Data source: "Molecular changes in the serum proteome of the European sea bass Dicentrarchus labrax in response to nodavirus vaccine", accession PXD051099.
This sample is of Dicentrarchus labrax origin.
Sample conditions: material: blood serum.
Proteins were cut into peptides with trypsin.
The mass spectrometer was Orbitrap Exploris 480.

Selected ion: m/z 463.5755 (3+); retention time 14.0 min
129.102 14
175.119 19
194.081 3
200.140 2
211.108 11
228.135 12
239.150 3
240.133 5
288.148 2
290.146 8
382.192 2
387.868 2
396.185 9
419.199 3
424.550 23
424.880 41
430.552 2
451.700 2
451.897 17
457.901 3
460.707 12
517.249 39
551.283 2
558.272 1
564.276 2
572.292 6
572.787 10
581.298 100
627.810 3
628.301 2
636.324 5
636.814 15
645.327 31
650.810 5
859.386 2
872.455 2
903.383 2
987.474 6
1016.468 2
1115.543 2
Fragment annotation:
| m/z | ion |
|---|---|
| 175.119 | y1 +R |
| 290.146 | y2 +D |
| 288.148 | y4 2+ +RE |
| 396.185 | y6 2+ +SE |
| 460.707 | y7 2+ +E |
| 517.249 | y8 2+ +L |
| 581.298 | y9 2+ +K |
| 387.868 | y9 3+ |
| 645.327 | y10 2+ +Q |
| 430.552 | y10 3+ |
| 228.135 | b2 +VQ |
| 903.383 | y7-NH3 |
| 451.700 | y7-H2O 2+ |
| 1016.468 | y8-NH3 |
| 572.292 | y9-H2O 2+ |
| 572.787 | y9-NH3 2+ |
| 636.324 | y10-H2O 2+ |
| 636.814 | y10-NH3 2+ |
| 211.108 | b2-NH3 |
| 200.140 | a2 |
| 457.901 | precursor-NH3 3+ |
First choice: VQKLESEREDR
Est. probability: 99%
Other candidates: n/a
PTMs: none
Chemical formula: C56H97N19O22
Monoisotopic mass: 1387.7056 Da
Precursor mass error: -0.6 ppm
Backbone bonds with an ion: 8 of 10
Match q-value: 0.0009
Organism: Dicentrarchus labrax
Precursor neutral mass: 1387.705 Da